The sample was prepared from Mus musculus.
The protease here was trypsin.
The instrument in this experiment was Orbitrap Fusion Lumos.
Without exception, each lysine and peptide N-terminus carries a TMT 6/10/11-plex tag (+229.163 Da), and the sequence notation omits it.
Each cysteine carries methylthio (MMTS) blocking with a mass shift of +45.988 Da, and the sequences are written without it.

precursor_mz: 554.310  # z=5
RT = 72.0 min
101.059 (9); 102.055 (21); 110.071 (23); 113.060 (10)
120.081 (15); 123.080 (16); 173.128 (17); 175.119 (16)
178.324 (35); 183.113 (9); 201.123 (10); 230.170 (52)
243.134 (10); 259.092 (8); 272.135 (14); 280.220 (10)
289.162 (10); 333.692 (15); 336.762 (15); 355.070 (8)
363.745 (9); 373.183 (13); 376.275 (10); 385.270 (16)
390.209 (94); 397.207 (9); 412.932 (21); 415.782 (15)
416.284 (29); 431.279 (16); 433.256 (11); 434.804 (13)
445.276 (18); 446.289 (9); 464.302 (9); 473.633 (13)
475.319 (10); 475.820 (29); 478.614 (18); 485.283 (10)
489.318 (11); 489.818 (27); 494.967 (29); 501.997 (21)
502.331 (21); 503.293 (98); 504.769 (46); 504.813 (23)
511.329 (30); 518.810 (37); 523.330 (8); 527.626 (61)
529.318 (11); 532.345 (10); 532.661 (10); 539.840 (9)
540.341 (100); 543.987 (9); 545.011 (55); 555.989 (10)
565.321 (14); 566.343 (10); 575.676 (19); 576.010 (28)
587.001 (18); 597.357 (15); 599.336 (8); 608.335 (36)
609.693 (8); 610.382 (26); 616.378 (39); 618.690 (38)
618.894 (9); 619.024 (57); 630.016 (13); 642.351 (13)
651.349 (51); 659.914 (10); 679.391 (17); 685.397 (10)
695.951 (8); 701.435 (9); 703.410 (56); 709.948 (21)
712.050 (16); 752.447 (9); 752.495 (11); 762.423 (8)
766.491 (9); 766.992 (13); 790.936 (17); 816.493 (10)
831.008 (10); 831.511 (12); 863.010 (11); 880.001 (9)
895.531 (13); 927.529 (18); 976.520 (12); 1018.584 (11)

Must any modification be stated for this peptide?
Yes, modified as follows: phosphorylation on S3 and oxidation on M9.

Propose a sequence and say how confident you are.
1) KIS[Phospho]VPRDVM[Oxidation]LEELSLLTNR [0.99]

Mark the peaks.
102.06 -> imm. E; 175.12 -> y1; 230.17 -> whole tag; 272.14 -> y2-NH3; 289.16 -> y2; 373.18 -> y3-NH3; 385.27 -> b3-H3PO4²⁺; 390.21 -> y3; 434.80 -> b4-H3PO4²⁺; 478.61 -> b8³⁺; 485.28 -> y4-H2O; 503.29 -> y4; 527.63 -> b9³⁺; 565.32 -> b10³⁺; 608.34 -> b11³⁺; 616.38 -> y5; 618.89 -> b7-H3PO4²⁺; 651.35 -> b12³⁺; 685.40 -> y6-H2O; 703.41 -> y6; 790.94 -> b9²⁺; 816.49 -> y7; 863.01 -> b11-H3PO4²⁺; 927.53 -> y8-H2O; 976.52 -> b12²⁺